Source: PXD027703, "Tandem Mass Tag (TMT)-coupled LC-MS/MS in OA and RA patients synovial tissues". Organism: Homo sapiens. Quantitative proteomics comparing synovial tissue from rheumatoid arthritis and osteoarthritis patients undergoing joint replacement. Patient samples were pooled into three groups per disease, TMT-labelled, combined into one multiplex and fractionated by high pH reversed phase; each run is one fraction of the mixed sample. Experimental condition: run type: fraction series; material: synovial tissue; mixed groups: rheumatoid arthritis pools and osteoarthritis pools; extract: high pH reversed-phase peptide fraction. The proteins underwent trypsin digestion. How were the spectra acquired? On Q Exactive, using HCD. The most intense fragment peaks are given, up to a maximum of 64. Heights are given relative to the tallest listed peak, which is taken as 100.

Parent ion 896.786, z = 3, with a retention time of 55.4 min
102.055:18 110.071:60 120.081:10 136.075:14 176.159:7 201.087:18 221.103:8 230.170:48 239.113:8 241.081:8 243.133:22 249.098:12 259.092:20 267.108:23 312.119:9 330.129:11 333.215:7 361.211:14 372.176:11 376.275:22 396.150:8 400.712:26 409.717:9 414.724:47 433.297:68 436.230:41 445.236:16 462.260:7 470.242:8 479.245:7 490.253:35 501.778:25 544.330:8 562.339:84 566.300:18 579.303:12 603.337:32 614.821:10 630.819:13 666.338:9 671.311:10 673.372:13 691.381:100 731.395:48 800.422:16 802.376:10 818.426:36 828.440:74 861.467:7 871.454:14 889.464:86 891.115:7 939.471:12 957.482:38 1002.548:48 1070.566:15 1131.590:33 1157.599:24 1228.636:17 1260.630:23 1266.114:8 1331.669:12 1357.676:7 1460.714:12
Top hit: [+229.1629]-MELQSALEEAEASLEHEEGK[+229.1629]
Chance of being right: 0.99
Modifications: a TMT 6/10/11-plex tag on the N-terminus and a TMT 6/10/11-plex tag on K20
Matched intensity: 85%
Source protein: Myosin-7 (MYH7, P12883)
Organism: Homo sapiens
Residues the ladder does not order: none
Ion assignments: 376.275: y1 | 433.297: y2 | 562.339: y3 | 691.381: y4 | 828.440: y5 | 414.724: y5^2 | 957.482: y6 | 479.245: y6^2 | 1070.566: y7 | 1157.599: y8 | 579.303: y8^2 | 1228.636: y9 | 614.821: y9^2 | 1357.676: y10 | 361.211: b1 | 490.253: b2 | 603.337: b3 | 731.395: b4 | 818.426: b5 | 889.464: b6 | 1002.548: b7 | 1131.590: b8 | 1260.630: b9 | 1331.669: b10 | 1460.714: b11 | 544.330: y3-H2O | 673.372: y4-H2O | 939.471: y6-H2O | 470.242: y6-H2O^2 | 800.422: b5-H2O | 871.454: b6-H2O | 333.215: a1 | 462.260: a2 | 861.467: a6 | 891.115: parent-NH3^3 | 201.087: int. EA | 239.113: int. EH-CO | 241.081: int. EE-H2O | 243.133: int. EL | 249.098: int. EH-H2O | 259.092: int. EE | 267.108: int. EH | 312.119: int. EEA-H2O | 330.129: int. EEA | 372.176: int. LEE | 396.150: int. EHE | 102.055: imm E | 110.071: imm H | 230.170: tag ion